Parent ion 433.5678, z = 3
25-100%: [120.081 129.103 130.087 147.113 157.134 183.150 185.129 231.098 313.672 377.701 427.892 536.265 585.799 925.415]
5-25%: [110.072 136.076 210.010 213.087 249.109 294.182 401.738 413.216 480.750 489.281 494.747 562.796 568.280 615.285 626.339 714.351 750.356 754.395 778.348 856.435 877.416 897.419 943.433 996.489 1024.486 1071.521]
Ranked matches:
- KVSQNREYFK (0.99)
PTMs: none
Calculated mass: 1297.6779 Da
Mass error: +2.8 ppm
Intensity explained: 52%
Bonds covered: 5 of 9
Precursor neutral mass: 1297.682 Da
Order not fixed by the main ion series: S3-Q4, N5-Y8
Peak assignments: {"y1": 147.11, "y2": 294.18, "y6": 856.44, "y8": 1071.52, "y8²⁺": 536.27, "y9²⁺": 585.80, "y1-H2O": 129.10, "y1-NH3": 130.09, "y4-H2O": 568.28, "b7-NH3²⁺": 413.22, "b8-NH3²⁺": 494.75, "p-NH3³⁺": 427.89, "imm. F": 120.08, "imm. Y": 136.08}

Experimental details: Taxonomy: Homo sapiens. Experimental condition: material: stimulated saliva; extract: LysC and trypsin digest; method: nano-LC C18 reversed phase, Q Exactive HF, top12 DDA HCD. Digestion: trypsin. Peptide fragmentation: HCD.